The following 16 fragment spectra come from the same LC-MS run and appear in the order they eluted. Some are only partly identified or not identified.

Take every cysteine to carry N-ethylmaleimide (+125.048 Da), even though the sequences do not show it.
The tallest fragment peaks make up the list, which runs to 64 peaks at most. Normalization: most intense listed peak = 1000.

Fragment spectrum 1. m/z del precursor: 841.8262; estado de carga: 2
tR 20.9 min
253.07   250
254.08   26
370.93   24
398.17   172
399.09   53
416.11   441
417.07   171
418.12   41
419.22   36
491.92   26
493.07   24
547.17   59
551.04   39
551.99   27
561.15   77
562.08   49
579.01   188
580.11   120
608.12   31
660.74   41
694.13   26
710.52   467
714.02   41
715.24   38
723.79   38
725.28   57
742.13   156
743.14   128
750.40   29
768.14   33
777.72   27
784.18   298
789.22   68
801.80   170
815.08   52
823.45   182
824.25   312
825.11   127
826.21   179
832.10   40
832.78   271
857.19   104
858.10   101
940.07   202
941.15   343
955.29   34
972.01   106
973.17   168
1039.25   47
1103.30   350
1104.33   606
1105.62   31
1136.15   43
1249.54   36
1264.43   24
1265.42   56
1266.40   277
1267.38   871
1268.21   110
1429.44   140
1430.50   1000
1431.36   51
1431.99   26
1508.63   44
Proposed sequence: DHYYYDDYENER selected as M+1 [almost certain, 99%]
Fragment assignments:
ion	m/z
b2	253.07
b3-H2O	398.17
b3-H2O 13C	399.09
b3	416.11
b3 13C	417.07
y4	547.17
a4	551.04
b4-H2O	561.15
b4	579.01
y5	710.52
b5	742.13
y11^2	784.18
b6	857.19
y7	940.07
b7	972.01
y8	1103.30
b9	1264.43
y9	1266.40
y10	1429.44

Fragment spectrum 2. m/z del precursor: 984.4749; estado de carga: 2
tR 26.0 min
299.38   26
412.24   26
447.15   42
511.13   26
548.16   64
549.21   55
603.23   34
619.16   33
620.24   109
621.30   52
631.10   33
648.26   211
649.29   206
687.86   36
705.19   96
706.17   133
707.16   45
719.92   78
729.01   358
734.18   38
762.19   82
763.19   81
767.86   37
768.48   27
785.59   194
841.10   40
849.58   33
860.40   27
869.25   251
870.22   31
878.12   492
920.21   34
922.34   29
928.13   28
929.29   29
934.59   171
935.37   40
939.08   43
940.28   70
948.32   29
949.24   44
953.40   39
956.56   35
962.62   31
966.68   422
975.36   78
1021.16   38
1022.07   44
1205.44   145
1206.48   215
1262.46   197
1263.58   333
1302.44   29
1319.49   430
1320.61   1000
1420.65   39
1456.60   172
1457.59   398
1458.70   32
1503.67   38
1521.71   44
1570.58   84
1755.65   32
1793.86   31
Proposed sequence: VLGQLHGGPSSCSATGTNR selected as M+1 [highly likely, 85%]; VLGQLHGGPSSCSATGTN(deam)R [less likely, 15%]
A deamidated peptide is hard to tell from a heavier isotope of the unmodified one.
Fragment assignments (first sequence):
ion	m/z
y4	447.15
y5	548.16
y11^2	603.23
y6	619.16
a6	620.24
b6	648.26
b7	705.19
y7	706.17
y7 13C	707.16
y14^2	729.01
b8	762.19
y15^2	785.59
y16^2	849.58
y17-H2O^2 or y17-NH3^2	869.25
y17^2	878.12
b10-NH3	929.29
y18^2 or y8	934.59
y11	1205.44
y12	1262.46
y13-NH3	1302.44
y13	1319.49
a13	1320.61
y14	1456.60
b15-NH3	1503.67

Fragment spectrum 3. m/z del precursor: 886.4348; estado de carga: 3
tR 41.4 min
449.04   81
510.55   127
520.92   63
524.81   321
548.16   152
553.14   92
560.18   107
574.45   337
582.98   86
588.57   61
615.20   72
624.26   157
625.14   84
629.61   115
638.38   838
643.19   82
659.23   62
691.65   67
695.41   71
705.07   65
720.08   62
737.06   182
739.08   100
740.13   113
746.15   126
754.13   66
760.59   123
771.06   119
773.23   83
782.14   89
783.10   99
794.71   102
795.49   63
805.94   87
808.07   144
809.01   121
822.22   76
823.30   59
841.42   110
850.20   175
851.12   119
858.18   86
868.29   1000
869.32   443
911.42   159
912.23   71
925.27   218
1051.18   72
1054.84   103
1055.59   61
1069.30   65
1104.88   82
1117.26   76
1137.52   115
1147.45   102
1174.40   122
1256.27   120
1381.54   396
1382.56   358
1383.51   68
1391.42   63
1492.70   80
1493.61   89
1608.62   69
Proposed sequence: RYEVPHEHVQPFSGNAPSSLNYK selected as M+1 [highly likely, 90%]
Fragment assignments:
ion	m/z
b3	449.04
b8^2	524.81
b4	548.16
y11-H2O^2	560.18
b9^2	574.45
y5	624.26
y5 13C	625.14
b10^2	638.38
y12^2	643.19
b12^2	760.59
b21^3	783.10
b7	911.42
b7 13C	912.23
b16^2	925.27
y19^2	1054.84
y20^2	1104.88
b20^2	1117.26
y11	1137.52
b9	1147.45
b21^2	1174.40
y13	1381.54
y13 13C	1382.56
y15	1608.62

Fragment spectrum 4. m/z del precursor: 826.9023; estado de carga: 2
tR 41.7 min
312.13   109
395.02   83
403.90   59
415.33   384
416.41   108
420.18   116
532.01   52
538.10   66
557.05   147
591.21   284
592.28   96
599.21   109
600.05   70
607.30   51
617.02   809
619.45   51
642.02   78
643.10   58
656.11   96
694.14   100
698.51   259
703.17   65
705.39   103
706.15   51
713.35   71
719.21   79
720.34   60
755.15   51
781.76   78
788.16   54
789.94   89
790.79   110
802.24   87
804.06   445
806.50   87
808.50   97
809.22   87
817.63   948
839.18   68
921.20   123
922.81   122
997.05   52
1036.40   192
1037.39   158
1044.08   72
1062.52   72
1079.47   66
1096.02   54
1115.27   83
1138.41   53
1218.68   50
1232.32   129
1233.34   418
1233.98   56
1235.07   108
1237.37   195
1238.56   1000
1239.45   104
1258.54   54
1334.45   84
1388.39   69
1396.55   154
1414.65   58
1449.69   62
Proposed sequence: QQYPVDSDQPVFTK selected as M+1 [highly likely, 95%]
Fragment assignments:
ion	m/z
y3	395.02
b3	420.18
y5	591.21
y5 13C	592.28
b5-NH3	599.21
y11^2	617.02
y12^2	698.51
a6	703.17
b6-H2O	713.35
y6	719.21
precursor-H2O^2	817.63
y8	921.20
y9	1036.40
y9 13C	1037.39
y11	1232.32

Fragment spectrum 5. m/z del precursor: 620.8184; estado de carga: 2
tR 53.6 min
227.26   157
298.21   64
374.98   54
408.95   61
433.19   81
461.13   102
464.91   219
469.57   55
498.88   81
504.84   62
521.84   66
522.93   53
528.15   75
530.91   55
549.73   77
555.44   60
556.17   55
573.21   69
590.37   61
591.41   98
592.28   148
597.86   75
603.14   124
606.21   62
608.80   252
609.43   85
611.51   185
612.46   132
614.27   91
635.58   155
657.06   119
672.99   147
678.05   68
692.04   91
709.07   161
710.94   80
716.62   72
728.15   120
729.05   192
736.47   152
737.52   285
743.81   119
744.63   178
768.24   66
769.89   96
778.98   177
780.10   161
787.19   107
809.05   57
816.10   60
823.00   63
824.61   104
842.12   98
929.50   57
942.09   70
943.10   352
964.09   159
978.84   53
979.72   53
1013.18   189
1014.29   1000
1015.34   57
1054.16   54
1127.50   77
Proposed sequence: ILAYSGLMEDK selected as M+1 [highly likely, 85%]
Fragment assignments:
ion	m/z
b2	227.26
b3	298.21
a4	433.19
b4	461.13
precursor-H2O^2	611.51
y6	692.04
y9	1013.18

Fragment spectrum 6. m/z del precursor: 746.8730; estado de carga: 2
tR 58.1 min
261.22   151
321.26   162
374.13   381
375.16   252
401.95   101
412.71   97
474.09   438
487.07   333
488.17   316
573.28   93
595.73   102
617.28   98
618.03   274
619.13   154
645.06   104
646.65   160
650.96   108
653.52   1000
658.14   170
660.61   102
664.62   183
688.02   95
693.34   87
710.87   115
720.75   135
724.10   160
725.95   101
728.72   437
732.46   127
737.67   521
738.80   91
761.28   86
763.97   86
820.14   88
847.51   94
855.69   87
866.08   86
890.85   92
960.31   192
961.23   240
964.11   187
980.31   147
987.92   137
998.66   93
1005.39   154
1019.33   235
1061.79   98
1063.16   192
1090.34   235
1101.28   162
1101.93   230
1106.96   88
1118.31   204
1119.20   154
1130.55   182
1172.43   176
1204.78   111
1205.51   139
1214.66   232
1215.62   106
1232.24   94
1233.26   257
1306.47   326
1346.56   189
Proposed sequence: SVTDENDLMIIN(deam)K [more likely than not, 70%]; SVTDENDLMIINK selected as M+1 [less likely, 20%]
A deamidated peptide is hard to tell from a heavier isotope of the unmodified one.
Fragment assignments (first sequence):
ion	m/z
y11^2	653.52
y6	732.46
precursor-H2O^2	737.67
b7	761.28
y7	847.51
y8	961.23
b9	1005.39
y9	1090.34
b10-NH3	1101.28
b10	1118.31
b10 13C	1119.20
y10	1205.51
y11	1306.47
b12	1346.56

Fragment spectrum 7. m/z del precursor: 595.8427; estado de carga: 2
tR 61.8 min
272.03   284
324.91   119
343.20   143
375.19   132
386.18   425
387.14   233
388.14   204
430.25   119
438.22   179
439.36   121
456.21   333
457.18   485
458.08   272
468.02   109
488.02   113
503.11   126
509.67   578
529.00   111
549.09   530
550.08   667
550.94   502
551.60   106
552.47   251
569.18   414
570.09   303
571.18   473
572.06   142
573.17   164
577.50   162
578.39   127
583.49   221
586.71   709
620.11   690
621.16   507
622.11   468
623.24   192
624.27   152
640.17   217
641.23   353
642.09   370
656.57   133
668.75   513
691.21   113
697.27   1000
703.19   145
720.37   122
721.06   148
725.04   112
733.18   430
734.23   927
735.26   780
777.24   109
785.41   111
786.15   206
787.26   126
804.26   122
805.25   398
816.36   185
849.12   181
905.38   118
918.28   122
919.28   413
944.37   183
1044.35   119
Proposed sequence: TALGILAYNPR selected as M+2 [almost certain, 99%]
Fragment assignments:
ion	m/z
y2	272.03
y3	386.18
b5	456.21
y4	549.09
b6	569.18
y5	620.11
b7	640.17
y6	733.18

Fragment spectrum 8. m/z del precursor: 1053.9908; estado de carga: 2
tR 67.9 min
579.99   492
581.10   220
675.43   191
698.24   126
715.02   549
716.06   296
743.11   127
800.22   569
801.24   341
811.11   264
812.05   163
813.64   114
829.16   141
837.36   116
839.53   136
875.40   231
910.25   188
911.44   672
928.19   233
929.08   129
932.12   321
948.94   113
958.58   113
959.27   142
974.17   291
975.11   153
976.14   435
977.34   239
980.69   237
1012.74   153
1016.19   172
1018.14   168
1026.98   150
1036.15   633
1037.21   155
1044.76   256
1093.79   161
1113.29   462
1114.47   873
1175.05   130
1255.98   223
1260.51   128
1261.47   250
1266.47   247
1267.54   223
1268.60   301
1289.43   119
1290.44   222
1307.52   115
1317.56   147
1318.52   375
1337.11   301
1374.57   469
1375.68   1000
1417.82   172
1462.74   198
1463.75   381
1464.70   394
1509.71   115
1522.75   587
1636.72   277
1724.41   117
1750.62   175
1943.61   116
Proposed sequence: QDLNNFGGFGQQGYGYNVK selected as M+1 [less likely, 35%]; QDLNNFGGFGQ(deam)QGYGYNVK [less likely, 25%]; QDLNN(deam)FGGFGQQGYGYNVK [less likely, 20%]; QDLN(deam)NFGGFGQQGYGYNVK [less likely, 10%]
A deamidated peptide is hard to tell from a heavier isotope of the unmodified one.
Fragment assignments (first sequence):
ion	m/z
y5	579.99
y5 13C	581.10
b6-NH3	715.02
b6-NH3 13C	716.06
y6	743.11
y7	800.22
y7 13C	801.24
b8-NH3	829.16
y16^2	875.40
y8-H2O	910.25
y8	928.19
y8 13C	929.08
y17^2	932.12
y10	1113.29
y11	1260.51
b12-NH3	1289.43
y12	1317.56
y13	1374.57

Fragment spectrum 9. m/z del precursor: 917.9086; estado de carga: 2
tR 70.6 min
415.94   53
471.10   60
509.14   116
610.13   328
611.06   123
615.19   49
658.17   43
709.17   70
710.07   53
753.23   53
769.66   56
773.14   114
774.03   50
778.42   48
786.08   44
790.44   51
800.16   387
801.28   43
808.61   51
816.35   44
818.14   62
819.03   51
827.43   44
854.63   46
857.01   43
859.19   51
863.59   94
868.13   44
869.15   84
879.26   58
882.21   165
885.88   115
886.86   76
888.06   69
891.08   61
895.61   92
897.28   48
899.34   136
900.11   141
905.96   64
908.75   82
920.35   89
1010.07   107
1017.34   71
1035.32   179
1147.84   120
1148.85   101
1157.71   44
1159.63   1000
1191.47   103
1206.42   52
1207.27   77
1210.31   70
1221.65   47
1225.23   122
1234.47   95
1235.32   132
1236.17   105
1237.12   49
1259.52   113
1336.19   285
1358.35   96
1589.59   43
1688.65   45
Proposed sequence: YDGYTSCPLVTGYNR selected as M+1 [highly likely, 85%]
Fragment assignments:
ion	m/z
a4	471.10
y4	509.14
y5	610.13
y5 13C	611.06
y6	709.17
y13^2	778.42
b7-H2O	897.28
b10-H2O	1206.42
y10	1234.47

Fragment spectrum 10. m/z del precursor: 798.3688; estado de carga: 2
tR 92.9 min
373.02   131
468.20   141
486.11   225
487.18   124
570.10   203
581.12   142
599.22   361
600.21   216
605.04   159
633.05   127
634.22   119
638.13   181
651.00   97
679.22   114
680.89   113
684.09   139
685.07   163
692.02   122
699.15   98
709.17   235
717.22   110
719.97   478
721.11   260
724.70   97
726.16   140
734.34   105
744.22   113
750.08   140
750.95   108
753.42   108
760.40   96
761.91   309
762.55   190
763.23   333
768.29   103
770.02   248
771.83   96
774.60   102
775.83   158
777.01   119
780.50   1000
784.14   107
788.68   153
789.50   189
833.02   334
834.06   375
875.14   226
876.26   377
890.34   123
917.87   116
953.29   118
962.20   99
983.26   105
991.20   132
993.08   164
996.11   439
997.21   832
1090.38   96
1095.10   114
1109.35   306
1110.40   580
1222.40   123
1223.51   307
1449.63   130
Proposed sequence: GSDIILYIDDDCK selected as M+1 [almost certain, 99%]
Fragment assignments:
ion	m/z
b4	373.02
b5	486.11
b6-H2O	581.12
b6	599.22
y4	605.04
y5	719.97
y5 13C	721.11
b7-H2O	744.22
b7	761.91
precursor-H2O^2	788.68
y6	833.02
b8	875.14
y7	996.11
y8	1109.35
y9	1222.40

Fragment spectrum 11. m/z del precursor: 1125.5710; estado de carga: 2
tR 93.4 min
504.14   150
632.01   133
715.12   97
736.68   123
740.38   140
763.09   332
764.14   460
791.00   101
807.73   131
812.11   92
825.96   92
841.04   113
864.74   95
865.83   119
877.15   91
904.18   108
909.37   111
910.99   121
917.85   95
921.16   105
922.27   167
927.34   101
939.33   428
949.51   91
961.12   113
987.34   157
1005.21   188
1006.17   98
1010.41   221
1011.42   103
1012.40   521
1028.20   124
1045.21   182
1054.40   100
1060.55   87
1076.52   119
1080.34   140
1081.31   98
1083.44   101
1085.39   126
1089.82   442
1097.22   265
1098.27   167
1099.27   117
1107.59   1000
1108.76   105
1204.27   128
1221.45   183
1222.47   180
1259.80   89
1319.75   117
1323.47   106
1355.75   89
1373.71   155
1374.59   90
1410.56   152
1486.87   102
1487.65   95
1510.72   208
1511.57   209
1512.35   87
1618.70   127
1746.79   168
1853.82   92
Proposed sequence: LIAVTQLTSTSEEIMQ(deam)NDQK [about even, 45%]; LIAVTQLTSTSEEIMQNDQK selected as M+1 [less likely, 30%]; LIAVTQLTSTSEEIMQN(deam)DQK [less likely, 10%]
A deamidated peptide is hard to tell from a heavier isotope of the unmodified one.
Fragment assignments (first sequence):
ion	m/z
y4	504.14
y6	764.14
b9-H2O	909.37
y16^2 or b9	927.34
y18^2	1012.40
y10	1222.47
y11	1323.47
b13	1373.71
b13 13C	1374.59
y12	1410.56
b14	1486.87
y13	1511.57
b16	1746.79
y16	1853.82

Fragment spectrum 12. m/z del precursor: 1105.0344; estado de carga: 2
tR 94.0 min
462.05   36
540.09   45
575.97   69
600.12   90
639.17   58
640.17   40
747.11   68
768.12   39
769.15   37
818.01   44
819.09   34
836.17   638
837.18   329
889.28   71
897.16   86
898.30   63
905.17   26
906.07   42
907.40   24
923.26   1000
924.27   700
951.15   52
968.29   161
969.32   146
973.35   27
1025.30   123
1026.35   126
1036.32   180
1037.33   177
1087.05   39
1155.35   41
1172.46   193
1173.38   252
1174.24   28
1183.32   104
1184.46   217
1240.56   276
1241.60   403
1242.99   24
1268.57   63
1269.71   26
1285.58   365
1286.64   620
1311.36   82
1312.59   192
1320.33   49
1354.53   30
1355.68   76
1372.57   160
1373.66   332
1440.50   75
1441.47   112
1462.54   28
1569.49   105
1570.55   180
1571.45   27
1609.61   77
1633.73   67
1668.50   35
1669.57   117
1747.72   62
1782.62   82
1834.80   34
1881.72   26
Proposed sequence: AQQVLVEEAGFISPYN(deam)SCK [highly likely, 85%]
Fragment assignments:
ion	m/z
y3	462.05
b5	540.09
b6	639.17
b8	897.16
b8 13C	898.30
y7	924.27
b9	968.29
b10	1025.30
y8	1037.33
b11-NH3	1155.35
b11	1172.46
y9	1184.46
y10	1241.60
b12-NH3	1268.57
b12-NH3 13C	1269.71
b12	1285.58
y11	1312.59
b13-H2O	1354.53
b13-NH3	1355.68
b13	1372.57
y12	1441.47
y13	1570.55
y13 13C	1571.45
y14	1669.57
b16	1747.72
y15	1782.62
b17	1834.80
y16	1881.72

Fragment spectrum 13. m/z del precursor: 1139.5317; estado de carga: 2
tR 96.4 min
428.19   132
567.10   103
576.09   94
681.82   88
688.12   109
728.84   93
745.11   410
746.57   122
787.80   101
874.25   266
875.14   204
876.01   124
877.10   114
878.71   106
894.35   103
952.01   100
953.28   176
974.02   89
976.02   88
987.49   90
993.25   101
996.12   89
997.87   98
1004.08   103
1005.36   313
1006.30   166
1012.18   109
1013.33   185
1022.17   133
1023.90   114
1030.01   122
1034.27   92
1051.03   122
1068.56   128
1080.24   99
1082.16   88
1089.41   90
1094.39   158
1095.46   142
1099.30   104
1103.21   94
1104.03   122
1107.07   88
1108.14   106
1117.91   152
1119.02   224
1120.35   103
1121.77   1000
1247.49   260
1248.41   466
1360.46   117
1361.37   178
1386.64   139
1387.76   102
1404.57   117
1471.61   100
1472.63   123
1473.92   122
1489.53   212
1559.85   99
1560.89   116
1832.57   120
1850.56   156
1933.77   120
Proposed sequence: ESVADSEAQIELMEGDVEGIR selected as M+1 [highly likely, 85%]
Fragment assignments:
ion	m/z
y6	688.12
y7 or y13^2	745.11
y8	874.25
y9	1005.36
y9 13C	1006.30
b10-NH3	1013.33
y11	1247.49
y12	1360.46
b13-NH3	1386.64
b13-NH3 13C	1387.76
y13-NH3	1471.61
y14	1559.85
y14 13C	1560.89

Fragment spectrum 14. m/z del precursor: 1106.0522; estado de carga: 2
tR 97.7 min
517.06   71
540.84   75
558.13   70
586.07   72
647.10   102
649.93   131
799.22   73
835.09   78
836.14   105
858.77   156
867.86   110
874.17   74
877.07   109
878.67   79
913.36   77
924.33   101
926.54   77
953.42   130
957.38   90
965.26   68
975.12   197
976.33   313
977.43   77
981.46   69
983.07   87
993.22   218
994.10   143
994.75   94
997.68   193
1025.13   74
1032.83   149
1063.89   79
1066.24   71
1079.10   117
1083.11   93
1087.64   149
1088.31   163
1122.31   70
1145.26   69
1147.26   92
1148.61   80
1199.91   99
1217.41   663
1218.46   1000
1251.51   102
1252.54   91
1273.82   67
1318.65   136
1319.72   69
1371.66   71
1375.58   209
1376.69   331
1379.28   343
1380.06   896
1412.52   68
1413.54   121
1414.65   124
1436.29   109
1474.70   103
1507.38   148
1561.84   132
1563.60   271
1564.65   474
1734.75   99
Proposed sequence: SEFLGIGMGTPGSVN(deam)ISESTVK [highly likely, 85%]
Fragment assignments:
ion	m/z
b5-NH3	517.06
b6	647.10
b8	835.09
y18^2	867.86
b9-H2O	874.17
y19^2	924.33
a10	965.26
b10-H2O	975.12
b10	993.22
b10 13C	994.10
b12	1147.26
y12	1218.46
y14	1376.69
y15	1507.38
b16	1561.84
y16	1564.65
y18	1734.75

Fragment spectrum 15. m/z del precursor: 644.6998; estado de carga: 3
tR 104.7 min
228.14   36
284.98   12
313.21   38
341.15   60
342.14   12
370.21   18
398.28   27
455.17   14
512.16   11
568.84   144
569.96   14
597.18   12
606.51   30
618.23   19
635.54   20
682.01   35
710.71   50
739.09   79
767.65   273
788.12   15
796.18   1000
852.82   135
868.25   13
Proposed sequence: GGLIGGGGGAALGAIIGGIAGHGK selected as M+1 [highly likely, 90%]
Fragment assignments:
ion	m/z
b3	228.14
a4	313.21
y21^3	568.84
y22^3	606.51
y16^2	682.01
y17^2	710.71
y18^2	739.09
y19^2 or b20^2	767.65
y20^2 or b21^2	796.18
y21^2	852.82

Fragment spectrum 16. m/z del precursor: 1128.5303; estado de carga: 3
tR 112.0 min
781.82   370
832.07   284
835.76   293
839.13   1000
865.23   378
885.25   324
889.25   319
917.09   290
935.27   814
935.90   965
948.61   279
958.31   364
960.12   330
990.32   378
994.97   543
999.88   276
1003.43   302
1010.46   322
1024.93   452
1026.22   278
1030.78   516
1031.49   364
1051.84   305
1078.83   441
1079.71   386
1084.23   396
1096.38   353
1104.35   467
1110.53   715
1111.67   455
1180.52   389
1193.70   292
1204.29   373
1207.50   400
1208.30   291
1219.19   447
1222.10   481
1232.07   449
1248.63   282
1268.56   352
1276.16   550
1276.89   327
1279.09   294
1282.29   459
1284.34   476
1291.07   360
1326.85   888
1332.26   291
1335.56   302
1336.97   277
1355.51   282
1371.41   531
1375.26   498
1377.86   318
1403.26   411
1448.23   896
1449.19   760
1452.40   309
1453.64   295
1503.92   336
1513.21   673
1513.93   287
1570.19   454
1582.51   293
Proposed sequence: MLLEDETDCFAFLAGHESFAAAEGAIGIAEK selected as M+2 [about even, 55%]
Fragment assignments:
ion	m/z
y18^2	865.23
y10	958.31
b16^2	960.12
y20^2	994.97
b17^2	1024.93
y21^2	1030.78
y22^2	1104.35
b24-H2O^2	1332.26
y27^2	1448.23

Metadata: Enzymatic digestion was performed using trypsin. Setup: Orbitrap Fusion Lumos, CID. Fragment tolerance: 0.5 m/z.